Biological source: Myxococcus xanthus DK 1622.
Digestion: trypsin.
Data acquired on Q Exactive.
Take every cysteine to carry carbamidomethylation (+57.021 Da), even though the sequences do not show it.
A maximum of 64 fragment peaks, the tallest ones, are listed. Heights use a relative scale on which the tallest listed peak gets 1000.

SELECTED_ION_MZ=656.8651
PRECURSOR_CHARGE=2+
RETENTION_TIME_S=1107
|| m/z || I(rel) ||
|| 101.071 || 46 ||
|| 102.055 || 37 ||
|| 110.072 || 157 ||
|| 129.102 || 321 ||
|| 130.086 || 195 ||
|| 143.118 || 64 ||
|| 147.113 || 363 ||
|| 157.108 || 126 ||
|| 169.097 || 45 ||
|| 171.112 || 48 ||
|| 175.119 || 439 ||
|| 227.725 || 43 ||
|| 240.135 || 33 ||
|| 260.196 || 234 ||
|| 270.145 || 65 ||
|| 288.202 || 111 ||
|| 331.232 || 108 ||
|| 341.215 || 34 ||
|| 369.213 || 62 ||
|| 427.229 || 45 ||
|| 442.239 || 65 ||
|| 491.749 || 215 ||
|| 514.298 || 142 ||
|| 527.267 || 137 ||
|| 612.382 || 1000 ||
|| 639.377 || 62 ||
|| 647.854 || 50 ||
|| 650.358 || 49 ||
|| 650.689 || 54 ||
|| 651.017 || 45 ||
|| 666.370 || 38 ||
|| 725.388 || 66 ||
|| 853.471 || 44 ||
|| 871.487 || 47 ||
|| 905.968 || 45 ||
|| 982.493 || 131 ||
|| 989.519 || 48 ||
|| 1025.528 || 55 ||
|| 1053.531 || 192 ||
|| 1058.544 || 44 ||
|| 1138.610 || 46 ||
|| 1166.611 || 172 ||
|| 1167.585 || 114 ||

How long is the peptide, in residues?
Its length is 12 residues.

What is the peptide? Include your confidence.
VADRPSVQEALK - 0.99

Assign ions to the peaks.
{"101.071": "Q immonium", "102.055": "E immonium", "129.102": "y1-H2O", "130.086": "y1-NH3", "143.118": "a2", "147.113": "y1", "171.112": "b2", "260.196": "y2", "331.232": "y3", "427.229": "b8++", "442.239": "b4", "491.749": "b9++", "514.298": "y9++", "527.267": "b10++", "647.854": "precursor-H2O++", "725.388": "b7", "853.471": "y8-H2O", "871.487": "y8", "982.493": "b9", "1025.528": "a10", "1053.531": "b10", "1138.610": "a11", "1166.611": "b11"}

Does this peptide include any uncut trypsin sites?
None.